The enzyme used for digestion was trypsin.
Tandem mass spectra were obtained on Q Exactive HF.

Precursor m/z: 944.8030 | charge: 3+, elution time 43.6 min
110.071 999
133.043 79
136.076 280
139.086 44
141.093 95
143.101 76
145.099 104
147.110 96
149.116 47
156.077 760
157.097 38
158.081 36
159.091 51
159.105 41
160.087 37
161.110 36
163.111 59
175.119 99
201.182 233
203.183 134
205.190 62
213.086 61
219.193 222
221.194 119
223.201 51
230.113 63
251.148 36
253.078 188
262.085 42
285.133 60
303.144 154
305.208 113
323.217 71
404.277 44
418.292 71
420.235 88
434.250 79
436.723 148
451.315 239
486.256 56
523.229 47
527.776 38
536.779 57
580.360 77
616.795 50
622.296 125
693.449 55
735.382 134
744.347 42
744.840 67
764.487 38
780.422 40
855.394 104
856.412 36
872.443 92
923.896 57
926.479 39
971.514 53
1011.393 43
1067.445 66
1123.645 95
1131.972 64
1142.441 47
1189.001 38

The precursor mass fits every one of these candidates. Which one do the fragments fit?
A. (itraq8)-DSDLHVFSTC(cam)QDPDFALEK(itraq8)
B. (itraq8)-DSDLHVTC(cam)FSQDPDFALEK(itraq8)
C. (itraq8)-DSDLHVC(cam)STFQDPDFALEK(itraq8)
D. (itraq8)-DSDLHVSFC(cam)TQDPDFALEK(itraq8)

Selected: B, (itraq8)-DSDLHVTC(cam)FSQDPDFALEK(itraq8).

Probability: 99%
Annotation: immonium H (110.071), y_1 (451.315), b_5++ (436.723), b_4 (735.382), b_3 (622.296), b_12++ (855.394), y_7 (1123.645), b_5 (872.443), b_1 (420.235), immonium C(cam) (133.043), y_2 (580.360), b_7++ (536.779), b_6++ (486.256), y_3 (693.449), b_6 (971.514), b_8++ (616.795), y_4 (764.487), b_7-H2O++ (527.776)